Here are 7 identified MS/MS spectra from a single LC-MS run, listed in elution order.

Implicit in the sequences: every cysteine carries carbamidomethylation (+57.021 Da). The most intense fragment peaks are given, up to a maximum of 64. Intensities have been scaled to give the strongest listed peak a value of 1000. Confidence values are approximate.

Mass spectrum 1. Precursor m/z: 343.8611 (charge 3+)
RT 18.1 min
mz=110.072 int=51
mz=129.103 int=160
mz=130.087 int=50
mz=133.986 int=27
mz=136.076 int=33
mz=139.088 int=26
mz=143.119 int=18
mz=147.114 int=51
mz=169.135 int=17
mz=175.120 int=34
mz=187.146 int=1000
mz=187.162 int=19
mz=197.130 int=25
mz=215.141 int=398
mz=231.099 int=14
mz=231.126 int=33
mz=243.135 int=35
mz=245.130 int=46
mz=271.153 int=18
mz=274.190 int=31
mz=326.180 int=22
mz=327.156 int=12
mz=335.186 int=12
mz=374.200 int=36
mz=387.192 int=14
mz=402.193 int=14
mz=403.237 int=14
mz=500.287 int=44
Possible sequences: {"RNMKPEVR": "90%"}
Peaks accounted for:
mz=110.072 int=51 [none]
mz=129.103 int=160 [none]
mz=130.087 int=50 [none]
mz=133.986 int=27 [none]
mz=136.076 int=33 [none]
mz=139.088 int=26 [none]
mz=143.119 int=18 [none]
mz=147.114 int=51 [none]
mz=169.135 int=17 [none]
mz=175.120 int=34 [y1]
mz=187.146 int=1000 [none]
mz=187.162 int=19 [none]
mz=197.130 int=25 [none]
mz=215.141 int=398 [none]
mz=231.099 int=14 [none]
mz=231.126 int=33 [none]
mz=243.135 int=35 [none]
mz=245.130 int=46 [none]
mz=271.153 int=18 [b2]
mz=274.190 int=31 [y2]
mz=326.180 int=22 [none]
mz=327.156 int=12 [none]
mz=335.186 int=12 [none]
mz=374.200 int=36 [a3]
mz=387.192 int=14 [none]
mz=402.193 int=14 [b3]
mz=403.237 int=14 [y3]
mz=500.287 int=44 [y4]

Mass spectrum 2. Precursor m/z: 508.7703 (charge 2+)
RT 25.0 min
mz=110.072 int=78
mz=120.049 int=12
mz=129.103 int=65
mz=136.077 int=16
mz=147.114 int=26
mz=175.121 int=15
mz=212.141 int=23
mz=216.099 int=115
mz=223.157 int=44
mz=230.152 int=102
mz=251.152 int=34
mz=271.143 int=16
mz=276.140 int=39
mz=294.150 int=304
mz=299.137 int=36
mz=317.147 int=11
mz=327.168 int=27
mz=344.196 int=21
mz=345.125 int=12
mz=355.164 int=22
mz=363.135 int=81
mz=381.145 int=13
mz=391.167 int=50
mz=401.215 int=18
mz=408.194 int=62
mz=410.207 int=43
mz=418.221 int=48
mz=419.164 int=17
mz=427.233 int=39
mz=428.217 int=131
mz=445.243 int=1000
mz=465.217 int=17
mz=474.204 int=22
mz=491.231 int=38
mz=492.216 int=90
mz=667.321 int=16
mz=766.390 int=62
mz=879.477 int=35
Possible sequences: {"HLVQNSYR": "90%"}
Peaks accounted for:
mz=110.072 int=78 [imm H]
mz=120.049 int=12 [none]
mz=129.103 int=65 [none]
mz=136.077 int=16 [imm Y]
mz=147.114 int=26 [none]
mz=175.121 int=15 [y1]
mz=212.141 int=23 [none]
mz=216.099 int=115 [none]
mz=223.157 int=44 [a2]
mz=230.152 int=102 [none]
mz=251.152 int=34 [b2]
mz=271.143 int=16 [none]
mz=276.140 int=39 [none]
mz=294.150 int=304 [none]
mz=299.137 int=36 [none]
mz=317.147 int=11 [none]
mz=327.168 int=27 [none]
mz=344.196 int=21 [none]
mz=345.125 int=12 [none]
mz=355.164 int=22 [none]
mz=363.135 int=81 [none]
mz=381.145 int=13 [none]
mz=391.167 int=50 [none]
mz=401.215 int=18 [none]
mz=408.194 int=62 [y3-NH3]
mz=410.207 int=43 [none]
mz=418.221 int=48 [none]
mz=419.164 int=17 [none]
mz=427.233 int=39 [none]
mz=428.217 int=131 [none]
mz=445.243 int=1000 [none]
mz=465.217 int=17 [none]
mz=474.204 int=22 [none]
mz=491.231 int=38 [none]
mz=492.216 int=90 [none]
mz=667.321 int=16 [y5]
mz=766.390 int=62 [y6]
mz=879.477 int=35 [y7]

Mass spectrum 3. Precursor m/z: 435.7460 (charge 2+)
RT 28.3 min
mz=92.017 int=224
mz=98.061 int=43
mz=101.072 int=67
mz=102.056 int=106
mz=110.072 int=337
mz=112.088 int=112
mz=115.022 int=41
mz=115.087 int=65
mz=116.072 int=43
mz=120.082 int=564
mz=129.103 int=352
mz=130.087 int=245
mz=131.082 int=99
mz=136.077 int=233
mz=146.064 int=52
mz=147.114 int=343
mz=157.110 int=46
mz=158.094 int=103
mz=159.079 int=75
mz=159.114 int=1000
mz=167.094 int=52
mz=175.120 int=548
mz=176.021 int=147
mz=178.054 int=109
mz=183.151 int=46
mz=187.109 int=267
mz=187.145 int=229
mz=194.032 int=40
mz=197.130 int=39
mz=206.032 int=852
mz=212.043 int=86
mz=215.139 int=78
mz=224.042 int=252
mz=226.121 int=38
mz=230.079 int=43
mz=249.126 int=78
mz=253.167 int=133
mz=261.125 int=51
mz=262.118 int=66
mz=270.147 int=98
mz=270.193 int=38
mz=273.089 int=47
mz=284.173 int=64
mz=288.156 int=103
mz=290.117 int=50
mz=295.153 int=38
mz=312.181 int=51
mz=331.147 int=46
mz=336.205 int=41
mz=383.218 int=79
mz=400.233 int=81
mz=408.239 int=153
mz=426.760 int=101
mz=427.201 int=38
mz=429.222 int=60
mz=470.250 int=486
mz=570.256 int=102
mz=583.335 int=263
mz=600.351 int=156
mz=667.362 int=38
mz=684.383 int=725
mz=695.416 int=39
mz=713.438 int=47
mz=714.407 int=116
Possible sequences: {"SVTLSAHR": "99%"}
Peaks accounted for:
mz=92.017 int=224 [none]
mz=98.061 int=43 [none]
mz=101.072 int=67 [none]
mz=102.056 int=106 [none]
mz=110.072 int=337 [imm H]
mz=112.088 int=112 [imm R-NH3]
mz=115.022 int=41 [none]
mz=115.087 int=65 [none]
mz=116.072 int=43 [none]
mz=120.082 int=564 [none]
mz=129.103 int=352 [none]
mz=130.087 int=245 [none]
mz=131.082 int=99 [none]
mz=136.077 int=233 [none]
mz=146.064 int=52 [none]
mz=147.114 int=343 [none]
mz=157.110 int=46 [y1-H2O]
mz=158.094 int=103 [y1-NH3]
mz=159.079 int=75 [none]
mz=159.114 int=1000 [a2]
mz=167.094 int=52 [none]
mz=175.120 int=548 [y1]
mz=176.021 int=147 [none]
mz=178.054 int=109 [none]
mz=183.151 int=46 [none]
mz=187.109 int=267 [b2]
mz=187.145 int=229 [none]
mz=194.032 int=40 [none]
mz=197.130 int=39 [none]
mz=206.032 int=852 [none]
mz=212.043 int=86 [none]
mz=215.139 int=78 [none]
mz=224.042 int=252 [none]
mz=226.121 int=38 [none]
mz=230.079 int=43 [none]
mz=249.126 int=78 [none]
mz=253.167 int=133 [none]
mz=261.125 int=51 [none]
mz=262.118 int=66 [none]
mz=270.147 int=98 [b3-H2O]
mz=270.193 int=38 [none]
mz=273.089 int=47 [none]
mz=284.173 int=64 [none]
mz=288.156 int=103 [b3]
mz=290.117 int=50 [none]
mz=295.153 int=38 [y2-NH3]
mz=312.181 int=51 [y2]
mz=331.147 int=46 [none]
mz=336.205 int=41 [none]
mz=383.218 int=79 [y3]
mz=400.233 int=81 [none]
mz=408.239 int=153 [none]
mz=426.760 int=101 [none]
mz=427.201 int=38 [none]
mz=429.222 int=60 [none]
mz=470.250 int=486 [y4]
mz=570.256 int=102 [none]
mz=583.335 int=263 [y5]
mz=600.351 int=156 [none]
mz=667.362 int=38 [y6-NH3]
mz=684.383 int=725 [y6]
mz=695.416 int=39 [none]
mz=713.438 int=47 [none]
mz=714.407 int=116 [none]

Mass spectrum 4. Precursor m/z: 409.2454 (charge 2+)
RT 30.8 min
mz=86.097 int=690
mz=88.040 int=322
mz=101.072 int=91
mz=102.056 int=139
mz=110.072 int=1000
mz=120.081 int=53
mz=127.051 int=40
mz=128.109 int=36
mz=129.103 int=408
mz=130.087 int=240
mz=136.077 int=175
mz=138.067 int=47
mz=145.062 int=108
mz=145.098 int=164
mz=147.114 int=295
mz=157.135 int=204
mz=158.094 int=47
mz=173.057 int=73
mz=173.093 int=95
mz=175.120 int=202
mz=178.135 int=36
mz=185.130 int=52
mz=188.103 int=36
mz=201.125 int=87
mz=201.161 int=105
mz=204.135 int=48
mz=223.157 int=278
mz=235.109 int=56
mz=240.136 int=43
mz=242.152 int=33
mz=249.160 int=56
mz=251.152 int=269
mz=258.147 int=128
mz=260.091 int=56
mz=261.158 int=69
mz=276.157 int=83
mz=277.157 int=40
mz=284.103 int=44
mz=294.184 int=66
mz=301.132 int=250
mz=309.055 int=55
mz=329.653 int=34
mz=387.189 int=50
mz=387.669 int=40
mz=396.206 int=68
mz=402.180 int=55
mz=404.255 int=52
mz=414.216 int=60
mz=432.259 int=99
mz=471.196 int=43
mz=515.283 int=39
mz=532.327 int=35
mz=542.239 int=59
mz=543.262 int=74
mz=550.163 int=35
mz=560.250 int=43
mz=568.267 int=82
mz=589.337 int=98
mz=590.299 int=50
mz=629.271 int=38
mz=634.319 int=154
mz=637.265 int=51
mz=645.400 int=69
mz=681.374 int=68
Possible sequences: {"TAIQTVGK": "98%"}
Peaks accounted for:
mz=86.097 int=690 [imm L/I]
mz=88.040 int=322 [none]
mz=101.072 int=91 [imm Q]
mz=102.056 int=139 [none]
mz=110.072 int=1000 [none]
mz=120.081 int=53 [none]
mz=127.051 int=40 [none]
mz=128.109 int=36 [none]
mz=129.103 int=408 [y1-H2O]
mz=130.087 int=240 [y1-NH3]
mz=136.077 int=175 [none]
mz=138.067 int=47 [none]
mz=145.062 int=108 [none]
mz=145.098 int=164 [a2]
mz=147.114 int=295 [y1]
mz=157.135 int=204 [none]
mz=158.094 int=47 [none]
mz=173.057 int=73 [none]
mz=173.093 int=95 [b2]
mz=175.120 int=202 [none]
mz=178.135 int=36 [none]
mz=185.130 int=52 [none]
mz=188.103 int=36 [none]
mz=201.125 int=87 [none]
mz=201.161 int=105 [none]
mz=204.135 int=48 [y2]
mz=223.157 int=278 [none]
mz=235.109 int=56 [none]
mz=240.136 int=43 [none]
mz=242.152 int=33 [none]
mz=249.160 int=56 [none]
mz=251.152 int=269 [none]
mz=258.147 int=128 [y5-NH3++]
mz=260.091 int=56 [none]
mz=261.158 int=69 [none]
mz=276.157 int=83 [none]
mz=277.157 int=40 [none]
mz=284.103 int=44 [none]
mz=294.184 int=66 [none]
mz=301.132 int=250 [none]
mz=309.055 int=55 [none]
mz=329.653 int=34 [none]
mz=387.189 int=50 [none]
mz=387.669 int=40 [none]
mz=396.206 int=68 [none]
mz=402.180 int=55 [none]
mz=404.255 int=52 [y4]
mz=414.216 int=60 [none]
mz=432.259 int=99 [none]
mz=471.196 int=43 [none]
mz=515.283 int=39 [b5]
mz=532.327 int=35 [none]
mz=542.239 int=59 [none]
mz=543.262 int=74 [none]
mz=550.163 int=35 [none]
mz=560.250 int=43 [none]
mz=568.267 int=82 [none]
mz=589.337 int=98 [none]
mz=590.299 int=50 [none]
mz=629.271 int=38 [none]
mz=634.319 int=154 [none]
mz=637.265 int=51 [none]
mz=645.400 int=69 [y6]
mz=681.374 int=68 [none]

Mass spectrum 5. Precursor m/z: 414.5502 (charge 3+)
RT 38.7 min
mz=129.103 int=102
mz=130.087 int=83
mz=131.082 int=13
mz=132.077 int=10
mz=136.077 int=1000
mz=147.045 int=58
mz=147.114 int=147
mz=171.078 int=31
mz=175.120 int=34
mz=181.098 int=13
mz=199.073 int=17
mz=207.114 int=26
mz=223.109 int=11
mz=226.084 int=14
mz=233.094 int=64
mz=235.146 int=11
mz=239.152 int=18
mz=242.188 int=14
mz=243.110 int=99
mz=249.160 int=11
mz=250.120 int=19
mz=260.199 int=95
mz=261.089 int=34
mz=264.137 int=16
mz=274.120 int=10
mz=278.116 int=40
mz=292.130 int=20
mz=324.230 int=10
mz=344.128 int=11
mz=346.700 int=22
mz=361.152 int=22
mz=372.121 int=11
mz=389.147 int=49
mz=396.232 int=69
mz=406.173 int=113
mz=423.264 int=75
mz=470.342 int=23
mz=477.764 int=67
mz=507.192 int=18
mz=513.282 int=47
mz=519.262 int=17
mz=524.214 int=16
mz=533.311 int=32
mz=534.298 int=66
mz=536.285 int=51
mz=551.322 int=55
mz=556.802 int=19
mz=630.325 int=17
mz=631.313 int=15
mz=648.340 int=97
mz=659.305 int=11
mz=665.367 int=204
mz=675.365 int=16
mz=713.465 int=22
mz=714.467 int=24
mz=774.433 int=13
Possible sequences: {"ESAYVRPYTR": "99%"}
Peaks accounted for:
mz=129.103 int=102 [none]
mz=130.087 int=83 [none]
mz=131.082 int=13 [none]
mz=132.077 int=10 [none]
mz=136.077 int=1000 [imm Y]
mz=147.045 int=58 [none]
mz=147.114 int=147 [none]
mz=171.078 int=31 [none]
mz=175.120 int=34 [y1]
mz=181.098 int=13 [none]
mz=199.073 int=17 [b2-H2O]
mz=207.114 int=26 [none]
mz=223.109 int=11 [none]
mz=226.084 int=14 [none]
mz=233.094 int=64 [none]
mz=235.146 int=11 [none]
mz=239.152 int=18 [none]
mz=242.188 int=14 [none]
mz=243.110 int=99 [none]
mz=249.160 int=11 [none]
mz=250.120 int=19 [none]
mz=260.199 int=95 [none]
mz=261.089 int=34 [none]
mz=264.137 int=16 [none]
mz=274.120 int=10 [none]
mz=278.116 int=40 [none]
mz=292.130 int=20 [none]
mz=324.230 int=10 [none]
mz=344.128 int=11 [none]
mz=346.700 int=22 [y5++]
mz=361.152 int=22 [none]
mz=372.121 int=11 [none]
mz=389.147 int=49 [none]
mz=396.232 int=69 [y6++]
mz=406.173 int=113 [none]
mz=423.264 int=75 [none]
mz=470.342 int=23 [none]
mz=477.764 int=67 [y7++]
mz=507.192 int=18 [none]
mz=513.282 int=47 [y8++]
mz=519.262 int=17 [y4-NH3]
mz=524.214 int=16 [none]
mz=533.311 int=32 [none]
mz=534.298 int=66 [none]
mz=536.285 int=51 [y4]
mz=551.322 int=55 [none]
mz=556.802 int=19 [y9++]
mz=630.325 int=17 [none]
mz=631.313 int=15 [none]
mz=648.340 int=97 [none]
mz=659.305 int=11 [none]
mz=665.367 int=204 [none]
mz=675.365 int=16 [y5-NH3]
mz=713.465 int=22 [none]
mz=714.467 int=24 [none]
mz=774.433 int=13 [y6-NH3]

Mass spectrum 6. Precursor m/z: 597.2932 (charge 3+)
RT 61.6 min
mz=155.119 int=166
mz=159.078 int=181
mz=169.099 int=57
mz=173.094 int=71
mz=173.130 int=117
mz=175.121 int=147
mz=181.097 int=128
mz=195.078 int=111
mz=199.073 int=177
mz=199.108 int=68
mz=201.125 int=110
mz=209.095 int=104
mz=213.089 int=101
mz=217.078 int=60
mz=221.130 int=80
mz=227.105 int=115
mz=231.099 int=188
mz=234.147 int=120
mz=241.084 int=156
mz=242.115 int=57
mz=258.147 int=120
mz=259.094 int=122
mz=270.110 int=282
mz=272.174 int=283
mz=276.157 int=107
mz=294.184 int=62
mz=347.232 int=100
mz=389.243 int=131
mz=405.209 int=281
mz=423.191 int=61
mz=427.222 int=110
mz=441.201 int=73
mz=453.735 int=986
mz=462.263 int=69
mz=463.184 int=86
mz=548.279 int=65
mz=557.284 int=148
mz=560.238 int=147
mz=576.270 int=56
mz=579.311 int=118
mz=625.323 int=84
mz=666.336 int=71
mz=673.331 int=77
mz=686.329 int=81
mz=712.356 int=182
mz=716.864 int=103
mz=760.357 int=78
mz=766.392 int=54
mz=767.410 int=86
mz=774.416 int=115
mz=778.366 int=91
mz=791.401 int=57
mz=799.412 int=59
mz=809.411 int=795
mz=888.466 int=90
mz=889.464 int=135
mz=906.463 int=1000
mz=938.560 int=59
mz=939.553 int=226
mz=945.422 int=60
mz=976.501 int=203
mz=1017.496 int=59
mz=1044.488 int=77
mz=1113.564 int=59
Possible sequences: {"EEVTFAHSSANEVLEK": "99%"}
Peaks accounted for:
mz=155.119 int=166 [none]
mz=159.078 int=181 [none]
mz=169.099 int=57 [none]
mz=173.094 int=71 [none]
mz=173.130 int=117 [none]
mz=175.121 int=147 [none]
mz=181.097 int=128 [none]
mz=195.078 int=111 [none]
mz=199.073 int=177 [none]
mz=199.108 int=68 [none]
mz=201.125 int=110 [none]
mz=209.095 int=104 [none]
mz=213.089 int=101 [none]
mz=217.078 int=60 [none]
mz=221.130 int=80 [none]
mz=227.105 int=115 [none]
mz=231.099 int=188 [a2]
mz=234.147 int=120 [none]
mz=241.084 int=156 [b2-H2O]
mz=242.115 int=57 [none]
mz=258.147 int=120 [y2-H2O]
mz=259.094 int=122 [b2]
mz=270.110 int=282 [none]
mz=272.174 int=283 [none]
mz=276.157 int=107 [y2]
mz=294.184 int=62 [none]
mz=347.232 int=100 [none]
mz=389.243 int=131 [y3]
mz=405.209 int=281 [none]
mz=423.191 int=61 [none]
mz=427.222 int=110 [none]
mz=441.201 int=73 [b4-H2O]
mz=453.735 int=986 [none]
mz=462.263 int=69 [none]
mz=463.184 int=86 [none]
mz=548.279 int=65 [y10-H2O++]
mz=557.284 int=148 [y10++]
mz=560.238 int=147 [none]
mz=576.270 int=56 [none]
mz=579.311 int=118 [none]
mz=625.323 int=84 [none]
mz=666.336 int=71 [y12++]
mz=673.331 int=77 [none]
mz=686.329 int=81 [none]
mz=712.356 int=182 [none]
mz=716.864 int=103 [y13++]
mz=760.357 int=78 [none]
mz=766.392 int=54 [y14++]
mz=767.410 int=86 [none]
mz=774.416 int=115 [none]
mz=778.366 int=91 [none]
mz=791.401 int=57 [none]
mz=799.412 int=59 [none]
mz=809.411 int=795 [none]
mz=888.466 int=90 [none]
mz=889.464 int=135 [y8]
mz=906.463 int=1000 [none]
mz=938.560 int=59 [none]
mz=939.553 int=226 [none]
mz=945.422 int=60 [none]
mz=976.501 int=203 [y9]
mz=1017.496 int=59 [none]
mz=1044.488 int=77 [none]
mz=1113.564 int=59 [y10]

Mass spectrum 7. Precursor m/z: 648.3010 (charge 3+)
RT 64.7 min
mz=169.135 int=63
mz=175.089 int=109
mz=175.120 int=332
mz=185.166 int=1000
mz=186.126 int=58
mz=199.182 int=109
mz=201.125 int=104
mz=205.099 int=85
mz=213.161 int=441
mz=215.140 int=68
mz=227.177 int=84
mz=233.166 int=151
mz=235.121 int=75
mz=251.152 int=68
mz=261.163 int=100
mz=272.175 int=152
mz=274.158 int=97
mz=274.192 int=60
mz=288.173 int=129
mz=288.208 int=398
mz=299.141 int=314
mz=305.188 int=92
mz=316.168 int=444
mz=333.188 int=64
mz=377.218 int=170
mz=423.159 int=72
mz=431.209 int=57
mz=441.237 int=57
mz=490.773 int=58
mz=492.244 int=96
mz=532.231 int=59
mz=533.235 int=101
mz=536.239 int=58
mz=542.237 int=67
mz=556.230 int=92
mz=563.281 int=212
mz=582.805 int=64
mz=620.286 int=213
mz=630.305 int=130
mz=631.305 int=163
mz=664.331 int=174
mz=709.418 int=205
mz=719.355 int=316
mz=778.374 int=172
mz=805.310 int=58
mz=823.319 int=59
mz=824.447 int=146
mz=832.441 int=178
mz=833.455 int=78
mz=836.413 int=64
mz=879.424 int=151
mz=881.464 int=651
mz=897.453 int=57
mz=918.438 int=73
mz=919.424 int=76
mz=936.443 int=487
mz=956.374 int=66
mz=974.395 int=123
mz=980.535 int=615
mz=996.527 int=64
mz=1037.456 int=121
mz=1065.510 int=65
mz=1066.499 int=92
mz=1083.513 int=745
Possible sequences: {"EGDLHSDGYHLVGCDLR": "90%"}
Peaks accounted for:
mz=169.135 int=63 [none]
mz=175.089 int=109 [none]
mz=175.120 int=332 [y1]
mz=185.166 int=1000 [none]
mz=186.126 int=58 [none]
mz=199.182 int=109 [none]
mz=201.125 int=104 [none]
mz=205.099 int=85 [none]
mz=213.161 int=441 [none]
mz=215.140 int=68 [none]
mz=227.177 int=84 [none]
mz=233.166 int=151 [none]
mz=235.121 int=75 [none]
mz=251.152 int=68 [none]
mz=261.163 int=100 [none]
mz=272.175 int=152 [none]
mz=274.158 int=97 [none]
mz=274.192 int=60 [none]
mz=288.173 int=129 [none]
mz=288.208 int=398 [y2]
mz=299.141 int=314 [none]
mz=305.188 int=92 [none]
mz=316.168 int=444 [none]
mz=333.188 int=64 [none]
mz=377.218 int=170 [none]
mz=423.159 int=72 [none]
mz=431.209 int=57 [none]
mz=441.237 int=57 [none]
mz=490.773 int=58 [none]
mz=492.244 int=96 [none]
mz=532.231 int=59 [none]
mz=533.235 int=101 [none]
mz=536.239 int=58 [none]
mz=542.237 int=67 [none]
mz=556.230 int=92 [b10++]
mz=563.281 int=212 [none]
mz=582.805 int=64 [none]
mz=620.286 int=213 [y5]
mz=630.305 int=130 [none]
mz=631.305 int=163 [none]
mz=664.331 int=174 [none]
mz=709.418 int=205 [none]
mz=719.355 int=316 [y6]
mz=778.374 int=172 [none]
mz=805.310 int=58 [none]
mz=823.319 int=59 [none]
mz=824.447 int=146 [none]
mz=832.441 int=178 [y7]
mz=833.455 int=78 [none]
mz=836.413 int=64 [none]
mz=879.424 int=151 [none]
mz=881.464 int=651 [none]
mz=897.453 int=57 [none]
mz=918.438 int=73 [none]
mz=919.424 int=76 [none]
mz=936.443 int=487 [none]
mz=956.374 int=66 [b9-H2O]
mz=974.395 int=123 [b9]
mz=980.535 int=615 [none]
mz=996.527 int=64 [none]
mz=1037.456 int=121 [none]
mz=1065.510 int=65 [none]
mz=1066.499 int=92 [none]
mz=1083.513 int=745 [none]
Likely also present: VIFGTNTADTTR (2+), giving b2 at 213.161, y3 at 377.218, y4 at 492.244, y5 at 563.281, y6 at 664.331, y7 at 778.374, y8 at 879.424, y9 at 936.443, y10 at 1083.513

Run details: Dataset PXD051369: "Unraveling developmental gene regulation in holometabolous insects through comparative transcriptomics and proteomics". The sample material stems from Bombyx mori. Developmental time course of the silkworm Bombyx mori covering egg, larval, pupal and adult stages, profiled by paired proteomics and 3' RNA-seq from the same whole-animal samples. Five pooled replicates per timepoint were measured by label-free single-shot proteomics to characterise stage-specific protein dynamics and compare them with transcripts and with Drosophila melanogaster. Digestion of the proteins employed trypsin. The mass spectrometer used was Orbitrap Exploris 480, with HCD as the fragmentation method.